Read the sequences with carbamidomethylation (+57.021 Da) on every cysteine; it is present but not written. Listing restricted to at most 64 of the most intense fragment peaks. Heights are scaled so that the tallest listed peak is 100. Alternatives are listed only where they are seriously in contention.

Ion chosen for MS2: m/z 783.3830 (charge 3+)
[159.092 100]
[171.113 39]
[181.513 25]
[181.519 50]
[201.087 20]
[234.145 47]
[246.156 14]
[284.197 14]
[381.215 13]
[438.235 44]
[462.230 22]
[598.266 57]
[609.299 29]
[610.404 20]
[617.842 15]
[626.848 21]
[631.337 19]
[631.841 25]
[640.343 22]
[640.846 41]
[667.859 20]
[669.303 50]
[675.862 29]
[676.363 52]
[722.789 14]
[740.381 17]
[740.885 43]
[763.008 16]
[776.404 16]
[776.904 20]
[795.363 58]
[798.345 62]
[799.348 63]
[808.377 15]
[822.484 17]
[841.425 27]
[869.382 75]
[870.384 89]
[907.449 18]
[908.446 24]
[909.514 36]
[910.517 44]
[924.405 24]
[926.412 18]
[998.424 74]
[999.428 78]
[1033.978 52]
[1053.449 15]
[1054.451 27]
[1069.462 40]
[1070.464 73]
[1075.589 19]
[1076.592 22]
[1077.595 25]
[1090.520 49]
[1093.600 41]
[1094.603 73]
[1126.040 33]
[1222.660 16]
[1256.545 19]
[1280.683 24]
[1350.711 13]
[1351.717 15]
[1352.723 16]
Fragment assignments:
234.145 y2 +SK
381.215 y3 +F
438.235 y4 +G
598.266 y5 +C
669.303 y6 +A
798.345 y7 +E
869.382 y8 +A
998.424 y9 +E
1069.462 y10 +A
171.113 b2 +VA
284.197 b3 +I
610.404 b6 +GLR
822.484 b8 +PD
909.514 b9 +S
1093.600 b11 +PS
640.343 b12++ +W
1350.711 b13 +A
675.862 b13++
740.381 b14++ +E
1075.589 b11-H2O
631.337 b12-H2O++
201.087 AE internal
159.092 immonium W
631.841 b12-H2O++ iso1
799.348 y7 iso1
999.428 y9 iso1
1076.592 b11-H2O iso1
1077.595 b11-H2O iso2
1351.717 b13 iso1
1352.723 b13 iso2
Match: VAIGLRPDSPSWAEAEACGFSK
Match probability: 0.99
Matched intensity: 50% | Bonds covered: 15 of 21 | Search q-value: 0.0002 | Taxon: Chlamydomonas reinhardtii | Precursor neutral mass: 2347.127 Da | Residues the ladder does not order: V1-A2, G4-R6, P7-D8, P10-S11, S21-K22

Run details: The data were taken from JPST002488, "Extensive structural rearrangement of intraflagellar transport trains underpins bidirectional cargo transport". The analysed material came from Chlamydomonas reinhardtii. Sample conditions: strain: CC-4422 (dhc1b-3, mt+); genotype: dhc1b-3 temperature-sensitive dynein-2 heavy chain mutant; material: cilia; treatment: 34 °C for 10 hours, in situ DSSO cross-linking; medium: Tris-acetate-phosphate (TAP); extract: DSSO cross-linked peptides, size exclusion chromatography fraction; fraction: SEC C4. The peptides result from digestion with trypsin. MS used: Orbitrap Eclipse.